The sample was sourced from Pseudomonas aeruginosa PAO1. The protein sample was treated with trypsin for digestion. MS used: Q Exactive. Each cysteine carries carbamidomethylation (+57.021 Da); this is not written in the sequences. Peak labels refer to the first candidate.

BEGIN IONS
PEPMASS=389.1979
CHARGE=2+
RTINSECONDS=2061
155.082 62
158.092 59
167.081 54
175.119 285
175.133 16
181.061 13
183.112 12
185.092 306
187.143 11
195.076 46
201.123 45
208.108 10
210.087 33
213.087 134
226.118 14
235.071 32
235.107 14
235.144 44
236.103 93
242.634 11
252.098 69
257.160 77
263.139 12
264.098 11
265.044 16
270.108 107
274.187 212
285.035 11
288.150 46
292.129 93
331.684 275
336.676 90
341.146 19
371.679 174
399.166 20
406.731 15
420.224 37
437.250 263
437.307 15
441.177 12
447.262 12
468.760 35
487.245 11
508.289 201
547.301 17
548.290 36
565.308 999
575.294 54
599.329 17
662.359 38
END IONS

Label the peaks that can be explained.
155.082: int PG; 158.092: y1-NH3; 175.119: y1; 185.092: a2; 195.076: b2-H2O; 213.087: b2; 226.118: int PGA; 235.107: int AY; 235.144: int YV-CO; 252.098: b3-H2O; 257.160: y2-NH3; 263.139: int YV; 270.108: b3; 274.187: y2; 292.129: int GAY; 331.684: y6 2+; 341.146: b4; 420.224: y3-NH3; 437.250: y3; 508.289: y4; 565.308: y5; 662.359: y6

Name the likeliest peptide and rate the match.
{"DPGAYVR": 0.99}

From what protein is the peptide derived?
Chaperone protein HtpG (htpG, Q9I3C5), residues 617 to 623.